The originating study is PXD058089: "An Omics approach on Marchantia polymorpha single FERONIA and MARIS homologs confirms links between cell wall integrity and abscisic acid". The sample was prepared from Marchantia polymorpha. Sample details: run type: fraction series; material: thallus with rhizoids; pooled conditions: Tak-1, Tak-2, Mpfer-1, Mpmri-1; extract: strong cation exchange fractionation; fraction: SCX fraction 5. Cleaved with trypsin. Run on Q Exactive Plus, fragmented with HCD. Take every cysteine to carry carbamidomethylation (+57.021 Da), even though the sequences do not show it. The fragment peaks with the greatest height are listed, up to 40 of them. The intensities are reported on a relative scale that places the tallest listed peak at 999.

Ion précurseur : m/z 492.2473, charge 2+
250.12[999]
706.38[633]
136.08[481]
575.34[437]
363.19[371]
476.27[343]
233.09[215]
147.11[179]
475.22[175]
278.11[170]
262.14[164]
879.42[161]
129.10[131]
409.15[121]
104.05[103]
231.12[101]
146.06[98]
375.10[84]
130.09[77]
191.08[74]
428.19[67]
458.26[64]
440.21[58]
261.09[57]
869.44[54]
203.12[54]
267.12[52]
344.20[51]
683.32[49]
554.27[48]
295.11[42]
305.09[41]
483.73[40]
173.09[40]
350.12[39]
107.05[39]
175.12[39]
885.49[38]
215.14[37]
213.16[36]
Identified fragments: 147.11 y1+ +K | 262.14 y2+ +D | 363.19 y3+ +T | 476.27 y4+ +L | 575.34 y5+ +V | 706.38 y6+ +M | 869.44 y7+ +Y | 278.11 b2+ +NY | 409.15 b3+ +M | 129.10 y1-H2O+ | 130.09 y1-NH3+ | 458.26 y4-H2O+ | 261.09 b2-NH3+ | 250.12 a2+ | 483.73 prec-NH3++ | 203.12 int(MV-CO) | 213.16 int(VL) | 215.14 int(LT) | 231.12 int(MV) | 267.12 int(YM-CO) | 295.11 int(YM) | 344.20 int(MVL) | 104.05 Imm-M | 136.08 Imm-Y
Shortlist:
1. NYMVLTDK - confident, 99%
Elemental formula: C43H70N10O14S